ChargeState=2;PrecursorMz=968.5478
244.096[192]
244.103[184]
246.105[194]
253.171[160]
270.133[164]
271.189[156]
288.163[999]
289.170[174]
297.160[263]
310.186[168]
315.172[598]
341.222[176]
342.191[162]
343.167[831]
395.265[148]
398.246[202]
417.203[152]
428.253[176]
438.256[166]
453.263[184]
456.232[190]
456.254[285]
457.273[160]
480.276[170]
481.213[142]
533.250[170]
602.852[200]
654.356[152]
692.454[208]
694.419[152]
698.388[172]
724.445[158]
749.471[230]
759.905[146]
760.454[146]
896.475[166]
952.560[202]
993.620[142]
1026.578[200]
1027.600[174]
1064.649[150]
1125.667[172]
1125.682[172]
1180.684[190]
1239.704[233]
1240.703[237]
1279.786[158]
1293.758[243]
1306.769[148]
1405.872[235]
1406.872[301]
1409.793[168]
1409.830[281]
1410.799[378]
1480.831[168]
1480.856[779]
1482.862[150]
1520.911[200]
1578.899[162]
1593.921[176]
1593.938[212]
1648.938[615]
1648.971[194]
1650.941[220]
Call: DAGVIAGLNVLRIINEPTA - 99%
PTMs: none; Formula: C85H146N24O27; Monoisotopic mass: 1935.0789 Da; Explained intensity: 36%; Backbone bonds with an ion: 10 of 18; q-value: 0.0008; Neutral mass: 1935.081 Da; Order taken from the database: D1-G3, G7-L8, L11-I14, P17-A19
Peak assignments: 244.096: b3, 341.222: int IIN, 343.167: b4, 417.203: y4, 428.253: a5, 456.254: b5, 694.419: b14-H2O(2+), 760.454: b15(2+), 896.475: y8-NH3, 1026.578: y9, 1125.667: y10, 1239.704: y11, 1240.703: y11 13C, 1405.872: b14, 1406.872: b14 13C, 1409.793: y13, 1480.856: y14, 1593.938: y15, 1648.938: b16

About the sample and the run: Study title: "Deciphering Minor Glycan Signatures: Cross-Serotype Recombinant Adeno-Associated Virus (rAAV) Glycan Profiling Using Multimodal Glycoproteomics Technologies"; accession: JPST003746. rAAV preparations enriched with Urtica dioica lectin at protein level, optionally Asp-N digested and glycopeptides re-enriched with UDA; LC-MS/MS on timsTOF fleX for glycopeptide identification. Sample conditions: organism: adeno-associated virus (recombinant vector); strain: AAV serotype 5; material: purified recombinant AAV vector preparation. Digestion protease: Asp-N. Instrument | timsTOF fleX MALDI-2.